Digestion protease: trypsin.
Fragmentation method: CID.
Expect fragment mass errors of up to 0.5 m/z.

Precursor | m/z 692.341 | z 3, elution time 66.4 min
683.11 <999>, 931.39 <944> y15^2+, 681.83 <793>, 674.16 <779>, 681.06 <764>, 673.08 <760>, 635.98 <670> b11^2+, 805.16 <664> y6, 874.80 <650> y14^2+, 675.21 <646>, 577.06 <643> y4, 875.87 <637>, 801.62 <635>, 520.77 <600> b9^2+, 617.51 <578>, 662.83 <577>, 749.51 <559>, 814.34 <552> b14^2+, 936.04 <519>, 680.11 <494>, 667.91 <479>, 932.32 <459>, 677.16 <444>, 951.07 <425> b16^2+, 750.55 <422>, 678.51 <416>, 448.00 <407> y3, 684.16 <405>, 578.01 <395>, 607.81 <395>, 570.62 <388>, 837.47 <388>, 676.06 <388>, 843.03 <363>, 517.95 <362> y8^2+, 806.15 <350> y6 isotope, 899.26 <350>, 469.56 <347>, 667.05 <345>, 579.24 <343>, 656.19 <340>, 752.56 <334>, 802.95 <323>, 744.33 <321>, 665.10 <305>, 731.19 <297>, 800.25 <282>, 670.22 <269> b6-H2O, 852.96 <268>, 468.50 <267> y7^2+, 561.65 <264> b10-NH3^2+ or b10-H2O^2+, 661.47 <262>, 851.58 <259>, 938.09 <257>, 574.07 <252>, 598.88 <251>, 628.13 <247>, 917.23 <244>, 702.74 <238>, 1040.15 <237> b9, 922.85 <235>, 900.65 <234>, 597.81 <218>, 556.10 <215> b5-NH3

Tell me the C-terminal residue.
R = arginine.

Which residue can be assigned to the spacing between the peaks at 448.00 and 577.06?
gap=129.06; residue=glutamate (E); residue mass=129.04

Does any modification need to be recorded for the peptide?
Yes (carbamidomethylation on C15).

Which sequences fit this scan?
#1 VNLFVDHSQVMDLEC[+57.0215]LR (almost certain)

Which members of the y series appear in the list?
y3, y4, y6, y7, y8, y14 and y15.

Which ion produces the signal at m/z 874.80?
m/z 874.80 represents y14^2+, namely the last 14 residues (FVDHSQVMDLECLR), charge 2+.

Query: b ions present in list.
b9, b11, b14 and b16.

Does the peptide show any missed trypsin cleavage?
None present.